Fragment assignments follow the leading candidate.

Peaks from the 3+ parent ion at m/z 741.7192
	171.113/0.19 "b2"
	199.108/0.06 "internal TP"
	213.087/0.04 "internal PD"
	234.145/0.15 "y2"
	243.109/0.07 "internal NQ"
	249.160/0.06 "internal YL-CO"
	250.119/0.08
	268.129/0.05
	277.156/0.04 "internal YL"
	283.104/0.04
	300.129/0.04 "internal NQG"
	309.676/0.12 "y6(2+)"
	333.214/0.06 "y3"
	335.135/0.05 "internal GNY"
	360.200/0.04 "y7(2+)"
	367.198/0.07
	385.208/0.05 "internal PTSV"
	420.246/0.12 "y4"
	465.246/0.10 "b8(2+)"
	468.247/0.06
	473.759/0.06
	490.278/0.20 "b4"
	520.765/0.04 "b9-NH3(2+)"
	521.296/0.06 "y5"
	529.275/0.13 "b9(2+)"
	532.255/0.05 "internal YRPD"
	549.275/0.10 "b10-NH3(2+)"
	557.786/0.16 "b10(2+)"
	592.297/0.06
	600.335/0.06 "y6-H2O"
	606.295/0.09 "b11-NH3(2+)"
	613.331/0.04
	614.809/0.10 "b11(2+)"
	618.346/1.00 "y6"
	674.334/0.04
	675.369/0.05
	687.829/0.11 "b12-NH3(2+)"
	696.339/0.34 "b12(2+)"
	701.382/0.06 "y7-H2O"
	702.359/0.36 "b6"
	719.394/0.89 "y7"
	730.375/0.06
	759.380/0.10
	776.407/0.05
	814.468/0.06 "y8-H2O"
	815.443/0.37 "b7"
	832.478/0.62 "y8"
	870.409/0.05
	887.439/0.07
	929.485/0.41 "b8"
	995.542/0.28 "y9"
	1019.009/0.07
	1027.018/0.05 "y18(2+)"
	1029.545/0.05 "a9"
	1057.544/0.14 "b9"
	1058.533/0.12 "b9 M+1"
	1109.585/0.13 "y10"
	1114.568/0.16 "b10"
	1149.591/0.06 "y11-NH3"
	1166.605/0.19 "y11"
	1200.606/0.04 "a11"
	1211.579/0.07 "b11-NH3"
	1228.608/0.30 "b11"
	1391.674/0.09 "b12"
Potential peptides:
1. AVYRPDINQGNYLTPTSVSK (99%)
Modifications: none; Chemical formula: C98H155N27O32; Precursor error: +1.2 ppm; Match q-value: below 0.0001; Source protein: Outer membrane protein assembly factor BamE (bamE, A0A6L9JRY5); Protein's organism: Photorhabdus laumondii; Precursor neutral mass: 2222.136 Da

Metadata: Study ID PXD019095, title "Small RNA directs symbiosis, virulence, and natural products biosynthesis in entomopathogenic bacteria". In terms of species, the sample is from Photorhabdus laumondii. Proteins were cut into peptides with trypsin. MS instrument: Q Exactive.